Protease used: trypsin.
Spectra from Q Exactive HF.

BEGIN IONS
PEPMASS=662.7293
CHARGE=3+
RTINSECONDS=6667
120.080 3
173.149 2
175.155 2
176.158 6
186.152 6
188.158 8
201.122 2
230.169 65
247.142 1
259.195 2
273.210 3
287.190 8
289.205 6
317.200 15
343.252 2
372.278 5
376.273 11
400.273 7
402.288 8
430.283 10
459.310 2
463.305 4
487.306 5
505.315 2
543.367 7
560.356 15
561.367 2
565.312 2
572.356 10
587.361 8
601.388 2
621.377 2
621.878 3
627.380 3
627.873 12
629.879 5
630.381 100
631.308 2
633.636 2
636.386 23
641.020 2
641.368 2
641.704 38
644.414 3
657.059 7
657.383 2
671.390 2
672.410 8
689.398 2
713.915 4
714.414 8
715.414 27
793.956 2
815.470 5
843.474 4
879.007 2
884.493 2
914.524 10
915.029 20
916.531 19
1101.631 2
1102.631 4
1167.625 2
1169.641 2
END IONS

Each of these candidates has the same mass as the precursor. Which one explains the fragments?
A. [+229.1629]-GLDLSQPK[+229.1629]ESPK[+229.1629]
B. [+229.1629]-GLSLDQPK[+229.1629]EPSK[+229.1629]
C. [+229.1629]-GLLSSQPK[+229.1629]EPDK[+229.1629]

B: [+229.1629]-GLSLDQPK[+229.1629]EPSK[+229.1629].

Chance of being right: 99%
Peak annotations:
  230.169 intact tag
  259.195 a1
  287.190 b1
  372.278 a2
  376.273 y1
  400.273 b2
  459.310 a3
  463.305 y2
  487.306 b3
  560.356 y3
  572.356 y6^2
  627.380 y7-H2O^2
  627.873 y7-NH3^2
  636.386 y7^2
  657.059 prec-NH3^3
  671.390 y4-H2O
  689.398 y4
  713.915 b9^2
  715.414 b5
  793.956 y10^2
  843.474 b6